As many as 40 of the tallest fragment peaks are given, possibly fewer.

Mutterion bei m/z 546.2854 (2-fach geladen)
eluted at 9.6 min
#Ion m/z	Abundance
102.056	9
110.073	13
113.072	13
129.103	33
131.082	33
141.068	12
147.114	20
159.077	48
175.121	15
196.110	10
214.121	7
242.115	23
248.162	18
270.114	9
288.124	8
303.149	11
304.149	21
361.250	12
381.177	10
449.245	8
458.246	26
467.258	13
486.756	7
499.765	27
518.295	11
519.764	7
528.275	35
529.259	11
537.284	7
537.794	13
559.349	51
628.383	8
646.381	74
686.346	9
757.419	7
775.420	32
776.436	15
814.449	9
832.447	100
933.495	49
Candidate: GTTGESPTLTK - confident
Mods: none
Elemental formula: C45H78N12O19
Error: +5.2 ppm
Share of listed intensity explained: 66%
Bonds covered: 8 of 10
Protein match: 4-hydroxy-tetrahydrodipicolinate synthase (dapA, A0A1M6B6J5)
Position in protein: 46-56
Measured neutral mass: 1090.556 Da
Peaks accounted for:
  102.056 immonium E
  129.103 y1-H2O
  131.082 a2
  141.068 b2-H2O
  147.114 y1
  159.077 b2
  242.115 b3-H2O
  248.162 y2
  361.250 y3
  458.246 y9-H2O++
  537.284 prec-H2O++
  559.349 y5
  646.381 y6
  757.419 y7-H2O
  775.420 y7
  832.447 y8
  933.495 y9

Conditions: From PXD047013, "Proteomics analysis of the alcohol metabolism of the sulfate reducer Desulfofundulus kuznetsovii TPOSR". This sample is of Desulfofundulus sp. TPOSR origin. Conditions of this sample: strain: TPOSR (DSM 110707); genome: GCF_011393055.1; material: cells; time: mid-exponential phase. Proteolytic enzyme: trypsin. The instrument was Orbitrap Exploris 480, and the fragmentation method was HCD.